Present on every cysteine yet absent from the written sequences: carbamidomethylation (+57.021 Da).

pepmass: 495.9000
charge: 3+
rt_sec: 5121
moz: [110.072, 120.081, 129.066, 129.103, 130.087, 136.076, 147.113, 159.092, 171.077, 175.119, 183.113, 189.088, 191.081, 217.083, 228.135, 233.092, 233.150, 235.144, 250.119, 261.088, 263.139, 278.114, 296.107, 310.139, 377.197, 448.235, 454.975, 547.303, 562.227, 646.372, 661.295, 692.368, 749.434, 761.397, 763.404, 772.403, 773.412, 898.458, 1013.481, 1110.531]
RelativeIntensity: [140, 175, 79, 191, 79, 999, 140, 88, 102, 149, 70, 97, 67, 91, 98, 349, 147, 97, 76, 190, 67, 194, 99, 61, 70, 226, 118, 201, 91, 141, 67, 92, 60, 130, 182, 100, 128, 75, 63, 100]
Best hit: YN(deam)PPDHDVVAMAR (possible); alternatively YNPPDHDVVAMAR selected as M+1 (possible)
The extra dalton could be deamidation or an isotope peak.
Source protein: Bromodomain-containing protein 2 (BRD2, P25440)
Position in protein: 428-440
Fragment matches (best match):
imm. H 110.072
imm. Y 136.076
y1 175.119
b2-H2O 261.088
int(N(deam)PP) 310.139
y3 377.197
y4 448.235
y5 547.303
int(PPDHD) 562.227
y6 646.372
int(PPDHDV) 661.295
y7 761.397
y8 898.458
y9 1013.481
y10 1110.531

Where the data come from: Species of origin: Homo sapiens. Conditions of this sample: strain: HEK293T; material: cells; method: Q Exactive, data-dependent MS/MS. Enzymatic digestion was performed using trypsin. Dissociation method: HCD.